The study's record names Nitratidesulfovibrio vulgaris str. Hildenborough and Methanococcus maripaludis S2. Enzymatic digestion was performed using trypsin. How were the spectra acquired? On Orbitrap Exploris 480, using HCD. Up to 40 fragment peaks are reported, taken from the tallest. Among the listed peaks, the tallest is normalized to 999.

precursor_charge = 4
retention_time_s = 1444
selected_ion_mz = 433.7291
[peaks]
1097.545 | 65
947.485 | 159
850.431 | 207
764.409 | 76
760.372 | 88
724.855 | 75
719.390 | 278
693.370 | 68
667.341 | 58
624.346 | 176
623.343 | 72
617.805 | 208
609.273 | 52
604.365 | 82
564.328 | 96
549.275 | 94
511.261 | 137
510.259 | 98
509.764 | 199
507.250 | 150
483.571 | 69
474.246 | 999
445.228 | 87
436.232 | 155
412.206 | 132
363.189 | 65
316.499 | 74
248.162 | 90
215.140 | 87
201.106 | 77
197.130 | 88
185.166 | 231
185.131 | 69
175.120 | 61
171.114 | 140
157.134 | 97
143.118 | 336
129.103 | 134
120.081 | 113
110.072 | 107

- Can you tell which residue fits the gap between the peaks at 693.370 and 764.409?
  The two peaks differ by 71.039; this matches alanine (A), residue mass 71.037.

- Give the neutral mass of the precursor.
  1730.887 Da, which is the difference m/z − 1.00728 multiplied by 4.

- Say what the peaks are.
  110.072 = imm(H), 120.081 = imm(F), 175.120 = y1+, 185.166 = a2+, 412.206 = y10+++, 436.232 = y3+, 445.228 = y11+++, 483.571 = y12+++, 507.250 = y13+++, 511.261 = b10-H2O++, 549.275 = y9++, 564.328 = y4+, 617.805 = y10++, 667.341 = y11++, 693.370 = y5+, 724.855 = y12++, 760.372 = y13++, 764.409 = y6+, 1097.545 = y9+

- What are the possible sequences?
  VIADVHDAFAEKFNR
Confidence in the match: very high
Lower-ranked matches: -
Probably co-isolated: AVLAPMDAMVKR [z=3] - 171.114 = b2+, 604.365 = y5+, 719.390 = y6+, 850.431 = y7+, 947.485 = y8+